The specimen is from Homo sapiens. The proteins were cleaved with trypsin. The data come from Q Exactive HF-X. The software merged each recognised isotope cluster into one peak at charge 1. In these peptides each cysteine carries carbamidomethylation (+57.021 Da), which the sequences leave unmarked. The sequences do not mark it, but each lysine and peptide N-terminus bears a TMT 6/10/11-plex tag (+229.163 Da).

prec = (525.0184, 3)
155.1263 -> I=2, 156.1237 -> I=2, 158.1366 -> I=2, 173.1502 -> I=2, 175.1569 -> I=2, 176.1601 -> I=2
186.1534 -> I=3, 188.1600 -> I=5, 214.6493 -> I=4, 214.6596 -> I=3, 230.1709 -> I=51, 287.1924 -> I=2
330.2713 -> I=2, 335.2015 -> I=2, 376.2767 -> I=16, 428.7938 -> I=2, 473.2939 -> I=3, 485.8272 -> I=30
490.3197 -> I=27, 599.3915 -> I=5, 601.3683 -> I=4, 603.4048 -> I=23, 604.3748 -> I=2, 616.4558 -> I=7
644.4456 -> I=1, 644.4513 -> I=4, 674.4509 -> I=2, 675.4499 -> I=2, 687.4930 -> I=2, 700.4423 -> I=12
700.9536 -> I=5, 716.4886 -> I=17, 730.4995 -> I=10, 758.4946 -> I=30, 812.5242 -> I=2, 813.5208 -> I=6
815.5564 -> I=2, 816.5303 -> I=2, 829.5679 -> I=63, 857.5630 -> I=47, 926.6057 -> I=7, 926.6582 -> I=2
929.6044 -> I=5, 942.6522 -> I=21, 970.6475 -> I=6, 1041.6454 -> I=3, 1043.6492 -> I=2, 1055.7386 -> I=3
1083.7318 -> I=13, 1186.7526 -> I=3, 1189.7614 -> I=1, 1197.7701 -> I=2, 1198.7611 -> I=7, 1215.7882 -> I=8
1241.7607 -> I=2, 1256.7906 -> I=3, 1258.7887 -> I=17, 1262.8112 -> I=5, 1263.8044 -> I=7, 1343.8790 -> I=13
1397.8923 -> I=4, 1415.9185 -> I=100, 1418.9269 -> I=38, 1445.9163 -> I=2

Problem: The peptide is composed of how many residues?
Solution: 8 amino acid residues.

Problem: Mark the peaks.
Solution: y1 376.2767, y2 490.3197, y3 603.4048, y4 716.4886, y5 815.5564, y6 929.6044, b1 287.1924, b2 644.4513, b3 758.4946, b4 857.5630, b5 970.6475, b5²⁺ 485.8272, b6 1083.7318, b7 1197.7701, b7²⁺ 599.3915, y2-NH3 473.2939, a2 616.4558, a3 730.4995, a4 829.5679, a5 942.6522, a6 1055.7386, tag ion 230.1709

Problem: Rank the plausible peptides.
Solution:
- GKNVLINK, almost certain, 99%

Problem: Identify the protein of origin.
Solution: Calreticulin (CALR, P27797), residues 152 to 159.

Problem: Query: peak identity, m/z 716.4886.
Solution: The annotation at m/z 716.4886 is y4, which stands for the last 4 residues (LINK), charge 1+.

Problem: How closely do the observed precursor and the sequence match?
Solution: theoretical_mz=525.0183; error=+0.1 ppm.